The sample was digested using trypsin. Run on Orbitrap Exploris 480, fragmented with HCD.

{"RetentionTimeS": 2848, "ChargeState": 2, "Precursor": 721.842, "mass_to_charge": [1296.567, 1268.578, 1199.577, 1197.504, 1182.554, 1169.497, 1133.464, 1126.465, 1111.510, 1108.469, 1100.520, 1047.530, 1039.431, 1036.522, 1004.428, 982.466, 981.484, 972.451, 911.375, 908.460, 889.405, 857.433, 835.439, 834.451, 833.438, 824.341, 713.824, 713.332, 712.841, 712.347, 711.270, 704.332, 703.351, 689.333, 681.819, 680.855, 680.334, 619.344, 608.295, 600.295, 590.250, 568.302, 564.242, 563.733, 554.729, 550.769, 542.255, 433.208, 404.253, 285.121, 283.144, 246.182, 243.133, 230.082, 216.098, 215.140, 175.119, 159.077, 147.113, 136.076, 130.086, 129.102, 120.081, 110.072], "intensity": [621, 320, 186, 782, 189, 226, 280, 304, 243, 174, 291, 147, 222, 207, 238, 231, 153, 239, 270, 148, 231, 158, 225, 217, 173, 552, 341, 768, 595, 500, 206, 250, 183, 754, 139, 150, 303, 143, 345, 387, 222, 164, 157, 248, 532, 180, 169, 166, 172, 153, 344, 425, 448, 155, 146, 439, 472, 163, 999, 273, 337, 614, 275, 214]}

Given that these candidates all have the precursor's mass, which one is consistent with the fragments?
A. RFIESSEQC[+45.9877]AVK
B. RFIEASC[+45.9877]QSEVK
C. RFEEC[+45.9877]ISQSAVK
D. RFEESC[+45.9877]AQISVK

The answer is C.

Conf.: 99%
Ions assigned:
y1 147.11
y2 246.18
y4 404.25
y6 619.34
b5 711.27
b6 824.34
b7 911.38
b8 1039.43
b9 1126.47
b9++ 563.73
b10 1197.50
b11 1296.57
y1-H2O 129.10
y1-NH3 130.09
y11-H2O 1268.58
b9-H2O 1108.47
b9-H2O++ 554.73
b10-H2O++ 590.25
prec-H2O++ 712.84
prec-NH3++ 713.33
int(SA) 159.08
int(SQ) 216.10
immonium F 120.08